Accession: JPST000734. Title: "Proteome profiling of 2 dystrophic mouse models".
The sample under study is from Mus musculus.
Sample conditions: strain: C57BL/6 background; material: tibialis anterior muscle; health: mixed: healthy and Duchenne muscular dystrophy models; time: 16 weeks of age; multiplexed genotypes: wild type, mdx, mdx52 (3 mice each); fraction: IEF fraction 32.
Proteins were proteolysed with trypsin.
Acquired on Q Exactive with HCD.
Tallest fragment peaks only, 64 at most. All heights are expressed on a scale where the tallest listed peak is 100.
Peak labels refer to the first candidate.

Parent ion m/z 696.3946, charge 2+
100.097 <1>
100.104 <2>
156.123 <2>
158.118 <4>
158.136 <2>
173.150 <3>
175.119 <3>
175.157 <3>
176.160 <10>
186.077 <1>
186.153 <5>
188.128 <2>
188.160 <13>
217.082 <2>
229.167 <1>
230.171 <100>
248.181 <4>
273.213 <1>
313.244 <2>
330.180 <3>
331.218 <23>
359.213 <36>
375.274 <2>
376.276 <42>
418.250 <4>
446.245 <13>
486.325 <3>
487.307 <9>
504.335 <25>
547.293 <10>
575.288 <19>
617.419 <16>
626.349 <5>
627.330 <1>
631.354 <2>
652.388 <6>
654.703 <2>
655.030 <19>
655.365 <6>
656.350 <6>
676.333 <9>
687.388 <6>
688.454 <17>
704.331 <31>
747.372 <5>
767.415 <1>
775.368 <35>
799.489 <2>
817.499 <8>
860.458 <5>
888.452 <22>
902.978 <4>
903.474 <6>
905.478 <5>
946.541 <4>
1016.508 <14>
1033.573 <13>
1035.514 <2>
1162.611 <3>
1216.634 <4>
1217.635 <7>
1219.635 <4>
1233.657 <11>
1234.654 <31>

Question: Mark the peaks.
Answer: internal SE at 217.082; intact tag at 230.171; a1 at 331.218; b1 at 359.213; y1 at 376.276; a2 at 418.250; b2 at 446.245; y2-H2O at 486.325; y2-NH3 at 487.307; y2 at 504.335; a3 at 547.293; b3 at 575.288; y3 at 617.419; a4 at 676.333; parent-H2O^2 at 687.388; y4 at 688.454; b4 at 704.331; a5 at 747.372; b5 at 775.368; y5-H2O at 799.489; y5 at 817.499; a6 at 860.458; b6 at 888.452; y6 at 946.541; b7 at 1016.508; y7 at 1033.573

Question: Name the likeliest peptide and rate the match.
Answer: (tmt)-ESEEALQK(tmt), 99%

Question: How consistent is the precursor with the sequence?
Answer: The error is +2.7 ppm, given a calculated m/z of 696.3928.

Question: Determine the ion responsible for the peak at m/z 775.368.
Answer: The peak at m/z 775.368 is the ion b5, which here means the first 5 residues (ESEEA), charge 1+.

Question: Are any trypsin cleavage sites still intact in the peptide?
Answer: No site was missed.